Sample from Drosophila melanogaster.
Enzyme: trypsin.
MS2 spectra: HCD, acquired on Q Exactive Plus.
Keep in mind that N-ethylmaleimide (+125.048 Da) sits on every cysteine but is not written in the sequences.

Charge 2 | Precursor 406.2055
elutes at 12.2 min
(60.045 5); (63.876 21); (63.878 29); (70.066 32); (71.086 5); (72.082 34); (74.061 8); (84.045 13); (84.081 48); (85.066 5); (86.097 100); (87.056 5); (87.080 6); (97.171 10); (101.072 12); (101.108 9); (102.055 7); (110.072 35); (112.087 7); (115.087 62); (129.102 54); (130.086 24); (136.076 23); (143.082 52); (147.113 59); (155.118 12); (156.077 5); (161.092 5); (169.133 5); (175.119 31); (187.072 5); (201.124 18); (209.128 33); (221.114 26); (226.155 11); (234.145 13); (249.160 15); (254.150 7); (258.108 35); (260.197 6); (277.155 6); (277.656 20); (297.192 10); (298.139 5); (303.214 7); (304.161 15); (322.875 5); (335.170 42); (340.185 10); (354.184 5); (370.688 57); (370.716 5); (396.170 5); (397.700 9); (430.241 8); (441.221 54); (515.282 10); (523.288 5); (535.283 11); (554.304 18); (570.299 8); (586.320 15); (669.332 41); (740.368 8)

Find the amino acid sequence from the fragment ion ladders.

Neutral mass 810.396 Da (precursor m/z 406.2055, 2+).

y ions: C-terminus first, starting mass water plus a proton (19.018):
y1 175.119: +156.101 = R
y2 304.161: +129.042 = E
y3 441.221: +137.060 = H
y4 554.304: +113.083 = L/I
y5 669.332: +115.028 = D
y6 740.368: +71.036 = A
Going from the last y ion to the whole peptide (MH+): 71.04 = A

We read the b series from the N-terminus, starting from a proton (1.007):
b2 143.082: +142.075 = a gap consistent with A + A
b3 258.108: +115.026 = D

The peptide matched here is AADIHER; its mass is calculated as 810.398 Da. These steps cannot tell L from I.

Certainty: near certain, 99%
Peak annotations:
immonium E-H2O 84.045
immonium L/I 86.097
immonium E 102.055
immonium H 110.072
immonium R-NH3 112.087
a2 115.087
b2 143.082
y1 175.119
int. AD 187.072
b3 258.108
y4++ 277.656
y2 304.161
y5++ 335.170
y6++ 370.688
y3 441.221
y4 554.304
y5 669.332
y6 740.368